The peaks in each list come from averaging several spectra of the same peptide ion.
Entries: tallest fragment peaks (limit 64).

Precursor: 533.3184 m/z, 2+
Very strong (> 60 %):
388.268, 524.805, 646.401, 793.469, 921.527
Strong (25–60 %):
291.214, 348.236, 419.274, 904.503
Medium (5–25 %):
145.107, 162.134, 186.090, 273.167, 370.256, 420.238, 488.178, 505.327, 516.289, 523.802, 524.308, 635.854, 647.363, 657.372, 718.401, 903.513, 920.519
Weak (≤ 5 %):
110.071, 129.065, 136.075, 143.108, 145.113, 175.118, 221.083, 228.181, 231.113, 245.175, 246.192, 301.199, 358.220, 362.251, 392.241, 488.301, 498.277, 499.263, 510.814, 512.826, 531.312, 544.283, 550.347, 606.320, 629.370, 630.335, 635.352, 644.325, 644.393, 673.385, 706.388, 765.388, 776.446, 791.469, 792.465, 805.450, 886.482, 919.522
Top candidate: (+144.10)-QFLNAGK(+144.10)
Certainty: 98%
Modifications: an iTRAQ 4-plex tag on the N-terminus and an iTRAQ 4-plex tag on K7
Elemental formula: C43[13C]6H80N12[15N]2O12
Monoisotopic mass: 1064.6222 Da
Matched intensity: 59%
Bonds covered: 5 of 6
Peaks accounted for: 524.805 -> prec-NH3 2+; 793.469 -> y6; 646.401 -> y5; 348.236 -> y2; 419.274 -> y3; 291.214 -> y1; 145.107 -> cleaved tag; 516.289 -> b3-NH3; 647.363 -> b4; 524.308 -> prec-H2O 2+; 273.167 -> b1; 505.327 -> a3; 420.238 -> b2; 718.401 -> b5; 186.090 -> internal NA; 129.065 -> internal AG; 776.446 -> y6-NH3; 392.241 -> a2; 245.175 -> a1; 630.335 -> b4-NH3

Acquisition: The sample was taken from Plasmodium falciparum. Precursors were fragmented using HCD.